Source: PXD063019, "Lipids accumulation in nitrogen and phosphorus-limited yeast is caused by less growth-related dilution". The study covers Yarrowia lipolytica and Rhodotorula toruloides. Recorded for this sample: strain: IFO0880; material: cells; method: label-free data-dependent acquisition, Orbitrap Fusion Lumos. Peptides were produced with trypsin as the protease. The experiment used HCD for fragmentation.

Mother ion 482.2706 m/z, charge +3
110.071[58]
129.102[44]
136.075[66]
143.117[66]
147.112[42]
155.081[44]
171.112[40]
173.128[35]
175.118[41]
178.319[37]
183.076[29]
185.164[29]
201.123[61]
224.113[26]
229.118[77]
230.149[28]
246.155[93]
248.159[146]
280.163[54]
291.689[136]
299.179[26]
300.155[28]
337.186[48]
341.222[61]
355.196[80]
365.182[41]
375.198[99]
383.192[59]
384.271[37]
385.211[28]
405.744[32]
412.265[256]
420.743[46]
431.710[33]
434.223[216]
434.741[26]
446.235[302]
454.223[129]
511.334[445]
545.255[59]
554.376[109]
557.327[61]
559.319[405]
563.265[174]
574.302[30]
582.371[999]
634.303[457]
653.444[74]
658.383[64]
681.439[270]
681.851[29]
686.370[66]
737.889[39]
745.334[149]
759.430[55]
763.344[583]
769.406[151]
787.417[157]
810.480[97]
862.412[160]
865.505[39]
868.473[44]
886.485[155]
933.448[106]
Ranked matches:
1. KLTDVETVLAEAR (99%)
Chemical formula: C62H109N17O22
Precursor mass error: -2.3 ppm
Intensity explained: 23%
Bond coverage: 8 of 12
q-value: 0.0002
Peptide ends: one end was not made by the enzyme
Marked peaks:
110.071[58] = ?
129.102[44] = ?
136.075[66] = ?
143.117[66] = ?
147.112[42] = ?
155.081[44] = ?
171.112[40] = ?
173.128[35] = ?
175.118[41] = y1
178.319[37] = ?
183.076[29] = ?
185.164[29] = ?
201.123[61] = ?
224.113[26] = ?
229.118[77] = ?
230.149[28] = ?
246.155[93] = y2
248.159[146] = ?
280.163[54] = y5²⁺
291.689[136] = ?
299.179[26] = ?
300.155[28] = ?
337.186[48] = ?
341.222[61] = ?
355.196[80] = ?
365.182[41] = ?
375.198[99] = y3
383.192[59] = ?
384.271[37] = ?
385.211[28] = b7-H2O²⁺
405.744[32] = ?
412.265[256] = ?
420.743[46] = ?
431.710[33] = ?
434.223[216] = ?
434.741[26] = b8-H2O²⁺
446.235[302] = y4
454.223[129] = ?
511.334[445] = ?
545.255[59] = ?
554.376[109] = ?
557.327[61] = b5
559.319[405] = y5
563.265[174] = ?
574.302[30] = ?
582.371[999] = ?
634.303[457] = ?
653.444[74] = ?
658.383[64] = y6
681.439[270] = ?
681.851[29] = ?
686.370[66] = b6
737.889[39] = ?
745.334[149] = ?
759.430[55] = y7
763.344[583] = ?
769.406[151] = b7-H2O
787.417[157] = b7
810.480[97] = ?
862.412[160] = ?
865.505[39] = ?
868.473[44] = b8-H2O
886.485[155] = b8
933.448[106] = ?